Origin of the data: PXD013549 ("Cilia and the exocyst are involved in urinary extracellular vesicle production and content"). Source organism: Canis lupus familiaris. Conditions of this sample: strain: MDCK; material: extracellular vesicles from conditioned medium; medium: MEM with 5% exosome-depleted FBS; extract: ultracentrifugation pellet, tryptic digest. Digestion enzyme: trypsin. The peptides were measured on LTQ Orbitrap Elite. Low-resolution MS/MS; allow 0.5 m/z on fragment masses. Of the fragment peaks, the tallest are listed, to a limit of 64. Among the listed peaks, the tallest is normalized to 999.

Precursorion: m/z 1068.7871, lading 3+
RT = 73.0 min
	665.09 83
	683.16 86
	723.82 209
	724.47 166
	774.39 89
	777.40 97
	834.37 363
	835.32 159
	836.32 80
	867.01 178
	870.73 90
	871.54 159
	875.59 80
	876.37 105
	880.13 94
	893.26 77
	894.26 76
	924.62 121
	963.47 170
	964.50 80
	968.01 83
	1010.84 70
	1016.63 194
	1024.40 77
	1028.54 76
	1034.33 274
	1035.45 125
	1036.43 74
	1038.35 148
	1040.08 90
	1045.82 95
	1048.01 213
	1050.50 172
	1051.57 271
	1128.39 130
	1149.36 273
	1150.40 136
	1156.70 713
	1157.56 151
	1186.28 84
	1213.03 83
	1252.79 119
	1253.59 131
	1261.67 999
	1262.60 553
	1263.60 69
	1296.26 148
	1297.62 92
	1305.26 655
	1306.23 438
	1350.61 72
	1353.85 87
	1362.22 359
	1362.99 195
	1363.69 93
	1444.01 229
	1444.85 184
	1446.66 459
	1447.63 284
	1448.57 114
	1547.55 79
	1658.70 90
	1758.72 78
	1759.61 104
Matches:
  ASC[+57.0215]YNSPLGC[+57.0215]C[+57.0215]SDGKTPSLDAEGSNC[+57.0215]PATK - firm
Chemical formula: C127H202N38O51S4 | Share of listed intensity explained: 69% | Bond coverage: 18 of 29 | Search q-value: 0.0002 | Neutral mass: 3203.339 Da | Order not fixed by the main ion series: A1-Y4, G14-K15, P17-S18, S24-K30
Assignments: 683.16 (b6); 723.82 (y14^2+); 774.39 (y15^2+); 777.40 (y7); 834.37 (y8); 835.32 (y8 13C); 867.01 (y17^2+); 870.73 (y25^3+ or b16-H2O^2+); 876.37 (b8-NH3); 880.13 (b16^2+); 893.26 (b8); 924.62 (y18^2+); 963.47 (y9); 964.50 (y9 13C); 968.01 (y19^2+); 1028.54 (b19^2+); 1034.33 (y10); 1035.45 (y10 13C); 1048.01 (y20^2+); 1128.39 (y21^2+); 1149.36 (y11); 1150.40 (y11 13C); 1156.70 (y22^2+); 1186.28 (b22^2+); 1213.03 (y23^2+); 1261.67 (y24^2+); 1262.60 (y12); 1263.60 (y12 13C); 1296.26 (y25-H2O^2+); 1305.26 (y25^2+); 1362.22 (y26^2+); 1444.01 (y27^2+ or b27^2+); 1446.66 (y14); 1447.63 (y14 13C); 1758.72 (b16); 1759.61 (b16 13C)